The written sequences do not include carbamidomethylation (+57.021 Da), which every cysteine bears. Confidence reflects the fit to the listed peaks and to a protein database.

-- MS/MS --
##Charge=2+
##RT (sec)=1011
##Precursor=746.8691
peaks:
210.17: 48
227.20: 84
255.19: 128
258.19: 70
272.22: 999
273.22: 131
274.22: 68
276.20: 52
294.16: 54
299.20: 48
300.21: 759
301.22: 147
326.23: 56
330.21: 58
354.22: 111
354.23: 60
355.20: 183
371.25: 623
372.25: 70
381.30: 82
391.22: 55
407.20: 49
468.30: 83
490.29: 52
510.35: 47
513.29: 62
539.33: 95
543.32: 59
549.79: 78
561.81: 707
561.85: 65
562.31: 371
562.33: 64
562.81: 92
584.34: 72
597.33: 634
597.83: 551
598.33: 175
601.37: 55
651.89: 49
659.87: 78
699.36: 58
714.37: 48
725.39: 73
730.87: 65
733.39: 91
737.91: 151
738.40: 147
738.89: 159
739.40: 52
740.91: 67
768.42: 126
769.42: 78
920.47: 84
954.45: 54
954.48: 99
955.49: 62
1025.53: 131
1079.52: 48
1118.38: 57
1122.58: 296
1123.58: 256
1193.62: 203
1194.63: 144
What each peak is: 276.20 is y2 | 391.22 is y3 | 768.42 is y6 | 954.48 is y8 | 1025.53 is y9 | 513.29 is y9++ | 1122.58 is y10 | 561.81 is y10++ | 1193.62 is y11 | 597.33 is y11++ | 300.21 is b2 | 371.25 is b3 | 468.30 is b4 | 539.33 is b5 | 725.39 is b7 | 258.19 is y2-H2O | 354.22 is b3-NH3 | 272.22 is a2 | 737.91 is precursor-H2O++ | 372.25 is b3 iso1 | 769.42 is y6 iso1 | 955.49 is y8 iso1 | 1123.58 is y10 iso1 | 1194.63 is y11 iso1
Call: WIAPAGEYTLDEK
Confidence: 99%
Modifications: none
Formula: C69H101N15O22
Intensity explained: 60%
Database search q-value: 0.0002
Source protein: V-type proton ATPase catalytic subunit A (VMA1, P17255)
Residues: 185-197
Species: Saccharomyces cerevisiae
Neutral mass: 1491.724 Da
Cleavage: one end was not made by the enzyme
Order not shown by the fragments: W1-I2, G6-E7, Y8-L10, E12-K13

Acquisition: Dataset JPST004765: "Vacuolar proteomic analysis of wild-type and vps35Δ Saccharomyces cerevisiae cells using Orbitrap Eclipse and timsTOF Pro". Organism(s): Saccharomyces cerevisiae. Recorded for this sample: strain: BY4741; material: isolated vacuoles; genotype: wild type; time: stationary phase. Protein cleavage by trypsin. Expect fragment mass errors of up to 0.5 m/z.